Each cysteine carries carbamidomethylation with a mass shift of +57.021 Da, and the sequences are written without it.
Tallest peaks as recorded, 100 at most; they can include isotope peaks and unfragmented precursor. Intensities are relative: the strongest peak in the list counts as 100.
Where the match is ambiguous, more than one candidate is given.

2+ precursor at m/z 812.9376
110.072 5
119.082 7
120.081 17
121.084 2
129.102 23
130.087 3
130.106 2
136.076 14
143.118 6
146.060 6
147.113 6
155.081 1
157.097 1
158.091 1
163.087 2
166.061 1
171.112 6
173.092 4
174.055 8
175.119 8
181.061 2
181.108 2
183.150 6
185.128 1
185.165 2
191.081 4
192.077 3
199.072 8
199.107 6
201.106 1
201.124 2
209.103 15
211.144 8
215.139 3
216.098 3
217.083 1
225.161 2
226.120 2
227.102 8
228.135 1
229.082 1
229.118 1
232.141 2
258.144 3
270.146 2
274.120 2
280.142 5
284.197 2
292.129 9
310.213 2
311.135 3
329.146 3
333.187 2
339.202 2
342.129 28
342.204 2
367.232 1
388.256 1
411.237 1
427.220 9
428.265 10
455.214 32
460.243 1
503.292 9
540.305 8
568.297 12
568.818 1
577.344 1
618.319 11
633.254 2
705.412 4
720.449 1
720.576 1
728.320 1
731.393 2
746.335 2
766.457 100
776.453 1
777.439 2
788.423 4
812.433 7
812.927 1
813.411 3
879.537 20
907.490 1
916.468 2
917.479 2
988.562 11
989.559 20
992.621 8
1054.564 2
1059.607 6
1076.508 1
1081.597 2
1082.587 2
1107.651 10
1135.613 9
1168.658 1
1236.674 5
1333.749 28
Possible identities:
#1 TW[Trp->Kynurenin]PEDIIPLQPVGR: high
Modifications: oxidation to kynurenine on W2; Elemental formula: C74H117N19O22; Precursor error: -0.9 ppm; Explained intensity: 44%; Bonds covered: 8 of 13; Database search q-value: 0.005; Measured neutral mass: 1623.861 Da; Order not fixed by the main ion series: T1-W2, P3-E4, P8-Q10, P11-V12
Fragment ions: 158.091 [y1-NH3]; 175.119 [y1]; 232.141 [y2]; 274.120 [b2-H2O]; 292.129 [b2]; 339.202 [internal-PLQ]; 342.129 [internal-PED]; 342.204 [internal-DII]; 411.237 [y4-NH3]; 428.265 [y4]; 455.214 [internal-PEDI]; 568.297 [internal-PEDII]; 633.254 [b5]; 728.320 [b6-H2O]; 746.335 [b6]; 766.457 [y7]; 879.537 [y8]; 992.621 [y9]; 1107.651 [y10]; 1333.749 [y12]

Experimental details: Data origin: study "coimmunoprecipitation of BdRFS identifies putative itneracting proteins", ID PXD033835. The sample analysed here came from Brachypodium distachyon. Proteins were subjected to digestion with trypsin. Spectrometer: Q Exactive HF. The software merged each recognised isotope cluster into one peak at charge 1.